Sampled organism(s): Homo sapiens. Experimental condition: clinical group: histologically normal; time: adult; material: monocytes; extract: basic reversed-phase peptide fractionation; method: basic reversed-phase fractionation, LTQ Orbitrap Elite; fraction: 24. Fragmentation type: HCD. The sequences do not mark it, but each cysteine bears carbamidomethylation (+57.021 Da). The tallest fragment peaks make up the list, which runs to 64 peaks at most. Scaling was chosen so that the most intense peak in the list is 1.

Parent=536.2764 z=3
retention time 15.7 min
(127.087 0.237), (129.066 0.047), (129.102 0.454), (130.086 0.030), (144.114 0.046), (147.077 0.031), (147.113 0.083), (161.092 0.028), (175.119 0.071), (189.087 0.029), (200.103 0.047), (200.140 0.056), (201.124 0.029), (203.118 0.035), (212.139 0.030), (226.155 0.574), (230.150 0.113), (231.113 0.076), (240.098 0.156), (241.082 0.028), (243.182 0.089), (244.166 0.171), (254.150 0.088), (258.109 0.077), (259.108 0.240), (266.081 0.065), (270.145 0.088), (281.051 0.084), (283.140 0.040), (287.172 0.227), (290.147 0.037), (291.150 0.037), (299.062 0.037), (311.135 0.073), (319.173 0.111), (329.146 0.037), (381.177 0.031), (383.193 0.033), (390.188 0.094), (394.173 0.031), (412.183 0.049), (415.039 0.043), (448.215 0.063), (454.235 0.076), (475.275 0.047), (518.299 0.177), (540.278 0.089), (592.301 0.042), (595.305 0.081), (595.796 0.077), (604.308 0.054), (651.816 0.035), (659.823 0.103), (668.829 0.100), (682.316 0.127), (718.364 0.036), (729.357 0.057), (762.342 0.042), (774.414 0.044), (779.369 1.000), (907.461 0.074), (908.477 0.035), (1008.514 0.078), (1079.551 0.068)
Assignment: (carb)-KVEQATKPSFESGR, secure
Elemental formula: C68H111N21O24; Matched intensity: 61%; Backbone bonds with an ion: 11 of 13; Protein's organism: Homo sapiens; Precursor neutral mass: 1605.807 Da
Peak identities: 175.119 [y1]; 319.173 [y3]; 448.215 [y4]; 682.316 [y6]; 779.369 [y7]; 390.188 [y7^2+]; 907.461 [y8]; 454.235 [y8^2+]; 1008.514 [y9]; 1079.551 [y10]; 540.278 [y10^2+]; 604.308 [y11^2+]; 668.829 [y12^2+]; 718.364 [y13^2+]; 762.342 [y7-NH3]; 595.305 [y11-H2O^2+]; 595.796 [y11-NH3^2+]; 659.823 [y12-H2O^2+]; 254.150 [b2-NH3]; 127.087 [b2-H2O^2+]; 383.193 [b3-NH3]; 908.477 [b8-NH3]; 144.114 [a1]; 243.182 [a2]; 200.103 [internal QA]; 212.139 [internal TK-H2O]; 226.155 [internal KP]; 230.150 [internal TK]; 240.098 [internal EQ-H2O]; 258.109 [internal EQ]; 311.135 [internal EQA-H2O]; 329.146 [internal EQA]